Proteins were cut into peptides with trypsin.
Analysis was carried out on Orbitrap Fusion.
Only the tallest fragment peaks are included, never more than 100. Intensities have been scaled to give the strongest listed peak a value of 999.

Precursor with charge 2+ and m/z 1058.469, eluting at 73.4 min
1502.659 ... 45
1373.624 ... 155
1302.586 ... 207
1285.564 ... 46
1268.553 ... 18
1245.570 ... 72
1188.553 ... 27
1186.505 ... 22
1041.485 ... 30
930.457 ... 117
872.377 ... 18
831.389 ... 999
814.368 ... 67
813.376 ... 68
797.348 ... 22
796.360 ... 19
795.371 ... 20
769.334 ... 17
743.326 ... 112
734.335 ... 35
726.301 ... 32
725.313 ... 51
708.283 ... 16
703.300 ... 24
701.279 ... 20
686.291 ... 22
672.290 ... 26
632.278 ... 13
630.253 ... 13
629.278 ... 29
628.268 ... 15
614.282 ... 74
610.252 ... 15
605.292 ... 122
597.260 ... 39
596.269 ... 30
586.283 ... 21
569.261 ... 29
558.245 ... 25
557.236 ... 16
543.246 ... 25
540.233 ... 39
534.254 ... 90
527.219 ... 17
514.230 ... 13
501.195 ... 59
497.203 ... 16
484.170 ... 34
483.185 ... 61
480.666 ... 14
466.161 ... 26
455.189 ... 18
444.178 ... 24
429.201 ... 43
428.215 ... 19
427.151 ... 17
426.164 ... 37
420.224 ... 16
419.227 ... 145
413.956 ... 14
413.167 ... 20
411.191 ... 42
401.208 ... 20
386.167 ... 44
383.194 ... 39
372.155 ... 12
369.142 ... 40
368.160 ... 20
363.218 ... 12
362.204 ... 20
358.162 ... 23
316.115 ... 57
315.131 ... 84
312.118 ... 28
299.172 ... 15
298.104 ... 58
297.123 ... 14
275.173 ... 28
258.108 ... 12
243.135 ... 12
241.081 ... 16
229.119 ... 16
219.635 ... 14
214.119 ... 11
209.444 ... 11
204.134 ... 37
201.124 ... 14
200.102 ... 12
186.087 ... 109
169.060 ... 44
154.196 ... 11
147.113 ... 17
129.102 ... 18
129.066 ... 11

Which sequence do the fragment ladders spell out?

From precursor m/z 1058.469 and charge 2+, the neutral mass comes to 2114.923 Da.

y ions, from the C-terminus, starting at water plus a proton (19.018):
y1 147.113: +128.095 = K
y2 204.134: +57.021 = G
y3 275.173: +71.039 = A
y4 362.204: +87.031 = S
y5 419.227: +57.023 = G
y6 534.254: +115.027 = a gap consistent with D
y7 605.292: +71.038 = A
y8 734.335: +129.043 = E
y9 831.389: +97.054 = P
y10 930.457: +99.068 = V
y12 1188.553: +258.096 = a gap consistent with E + E
y13 1245.570: +57.017 = G
y14 1302.586: +57.016 = G
y15 1373.624: +71.038 = A
y16 1502.659: +129.035 = E
From the final y ion to the full peptide (MH+): 613.27 = a gap (residues unknown)

b series, N-terminal residue first, counted from a proton (1.007):
b2 186.087: +185.080 = tentatively A + N, or G + Q, order unknown
b3 315.131: +129.044 = E
b4 386.167: +71.036 = A
b5 501.195: +115.028 = D
b6 614.282: +113.087 = L/I
b7 743.326: +129.044 = E
b8 814.368: +71.042 = A
b 1186.505: +372.137 = a gap (residues unknown)
b 1285.564: +99.059 = V

The steps fix {185.080}EADLEAGG{258.096}VPEA{115.027}GSAGK, where a mass stands for residues that they leave open. Each L may be isoleucine.

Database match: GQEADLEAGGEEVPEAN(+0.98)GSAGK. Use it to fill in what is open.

185.080: GQ, 185.080 by calculation
258.096: EE, 258.085 by calculation
115.027: N(+0.98), 115.027 by calculation
Its calculated mass is 2114.924 Da, and the precursor gives 2114.923.

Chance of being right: 0.99
Fragment matches: 147.11 -> y1, 204.13 -> y2, 275.17 -> y3, 362.20 -> y4, 419.23 -> y5, 534.25 -> y6, 605.29 -> y7, 734.34 -> y8, 831.39 -> y9, 930.46 -> y10, 1188.55 -> y12, 1245.57 -> y13, 1302.59 -> y14, 1373.62 -> y15, 1502.66 -> y16, 186.09 -> b2, 315.13 -> b3, 386.17 -> b4, 501.20 -> b5, 614.28 -> b6, 743.33 -> b7, 814.37 -> b8, 1186.51 -> b12, 1285.56 -> b13, 129.10 -> y1-H2O, 813.38 -> y9-H2O, 1041.49 -> y11-H2O, 169.06 -> b2-NH3, 297.12 -> b3-H2O, 298.10 -> b3-NH3, 368.16 -> b4-H2O, 369.14 -> b4-NH3, 483.19 -> b5-H2O, 484.17 -> b5-NH3, 596.27 -> b6-H2O, 597.26 -> b6-NH3, 725.31 -> b7-H2O, 726.30 -> b7-NH3, 796.36 -> b8-H2O, 586.28 -> a6, 129.07 -> int(AG), 201.12 -> int(DL-CO), 229.12 -> int(DL), 243.14 -> int(LE), 258.11 -> int(QE), 316.12 -> int(EAD), 358.16 -> int(DLE), 413.17 -> int(PEAN(+0.98)), 429.20 -> int(EADL), 444.18 -> int(QEAD)